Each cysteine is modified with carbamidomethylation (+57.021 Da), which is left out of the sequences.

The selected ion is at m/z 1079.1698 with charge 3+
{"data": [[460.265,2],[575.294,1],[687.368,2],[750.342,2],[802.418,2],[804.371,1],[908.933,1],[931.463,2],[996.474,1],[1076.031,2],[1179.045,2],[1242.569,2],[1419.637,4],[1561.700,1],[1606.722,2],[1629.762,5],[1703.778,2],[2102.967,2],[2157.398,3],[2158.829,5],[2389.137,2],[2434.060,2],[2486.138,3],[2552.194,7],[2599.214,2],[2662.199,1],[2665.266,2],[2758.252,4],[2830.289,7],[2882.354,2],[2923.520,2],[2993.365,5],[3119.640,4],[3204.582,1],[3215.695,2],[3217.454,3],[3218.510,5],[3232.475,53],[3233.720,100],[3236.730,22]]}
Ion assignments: y3 = 460.27, y4 = 575.29, y6 = 802.42, y7 = 931.46, y11 = 1419.64, y13 = 1629.76, y20++ = 1179.05, y21 = 2486.14, y22 = 2599.21, y24 = 2830.29, y25 = 2993.37, y26++ = 1561.70, b6 = 750.34, b14 = 1606.72, b15 = 1703.78, b16++ = 908.93, b21 = 2434.06
Plausible peptides:
1) IEYACIEGFHLTGDPIAECQENLDWVR (99%)
PTMs: only the fixed ones
Precursor error: +3.9 ppm
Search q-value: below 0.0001

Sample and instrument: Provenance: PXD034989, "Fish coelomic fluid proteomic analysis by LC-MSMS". The peptides come from proteins digested with trypsin. Instrument used: timsTOF Pro.